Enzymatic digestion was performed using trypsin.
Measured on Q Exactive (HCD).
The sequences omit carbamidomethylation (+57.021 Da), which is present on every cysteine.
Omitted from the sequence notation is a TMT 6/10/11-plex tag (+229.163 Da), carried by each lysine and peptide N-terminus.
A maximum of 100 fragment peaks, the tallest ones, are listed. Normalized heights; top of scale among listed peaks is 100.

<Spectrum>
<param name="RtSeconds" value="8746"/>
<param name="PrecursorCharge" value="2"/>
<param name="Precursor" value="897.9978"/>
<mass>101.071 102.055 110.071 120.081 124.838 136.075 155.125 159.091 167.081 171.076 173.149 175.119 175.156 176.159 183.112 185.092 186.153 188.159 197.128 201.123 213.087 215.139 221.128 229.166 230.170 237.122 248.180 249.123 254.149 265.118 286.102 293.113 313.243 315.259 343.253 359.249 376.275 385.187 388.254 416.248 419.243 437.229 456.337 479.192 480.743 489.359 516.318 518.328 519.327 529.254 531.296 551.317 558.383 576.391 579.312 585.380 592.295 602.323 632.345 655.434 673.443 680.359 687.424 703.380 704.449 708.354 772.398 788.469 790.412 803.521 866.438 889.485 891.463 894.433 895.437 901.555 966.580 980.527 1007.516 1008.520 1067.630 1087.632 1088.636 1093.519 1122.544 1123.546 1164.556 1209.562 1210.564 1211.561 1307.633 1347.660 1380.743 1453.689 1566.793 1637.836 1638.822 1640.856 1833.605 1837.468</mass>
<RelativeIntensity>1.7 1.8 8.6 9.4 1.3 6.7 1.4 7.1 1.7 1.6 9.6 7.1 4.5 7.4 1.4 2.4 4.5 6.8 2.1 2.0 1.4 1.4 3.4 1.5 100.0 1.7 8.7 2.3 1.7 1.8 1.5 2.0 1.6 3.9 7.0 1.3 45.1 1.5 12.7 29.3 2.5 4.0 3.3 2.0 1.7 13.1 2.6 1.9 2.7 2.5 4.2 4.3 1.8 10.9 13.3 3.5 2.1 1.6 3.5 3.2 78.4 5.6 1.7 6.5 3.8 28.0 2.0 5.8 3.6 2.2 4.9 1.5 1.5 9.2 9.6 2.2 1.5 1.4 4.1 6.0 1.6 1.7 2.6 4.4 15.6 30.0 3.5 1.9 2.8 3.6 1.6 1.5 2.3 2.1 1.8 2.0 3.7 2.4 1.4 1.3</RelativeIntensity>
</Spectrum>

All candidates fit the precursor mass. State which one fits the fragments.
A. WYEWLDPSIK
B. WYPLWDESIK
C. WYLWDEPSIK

A: WYEWLDPSIK.

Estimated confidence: high, 99%
Matched peaks: {"102.055": "imm E", "136.075": "imm Y", "159.091": "imm W", "167.081": "internal PS-18", "183.112": "internal SI-18", "185.092": "internal PS", "201.123": "internal SI", "213.087": "internal DP", "230.170": "whole tag", "265.118": "internal YE-28", "293.113": "internal YE", "359.249": "y1-17", "376.275": "y1", "388.254": "a1", "416.248": "b1", "479.192": "internal YEW", "489.359": "y2", "551.317": "a2", "558.383": "y3-18", "576.391": "y3", "579.312": "b2", "655.434": "y4-18", "673.443": "y4", "680.359": "a3", "708.354": "b3", "788.469": "y5", "866.438": "a4", "889.485": "prec-17(2+)", "894.433": "b4", "895.437": "b4+i", "901.555": "y6", "1007.516": "b5", "1087.632": "y7", "1122.544": "b6"}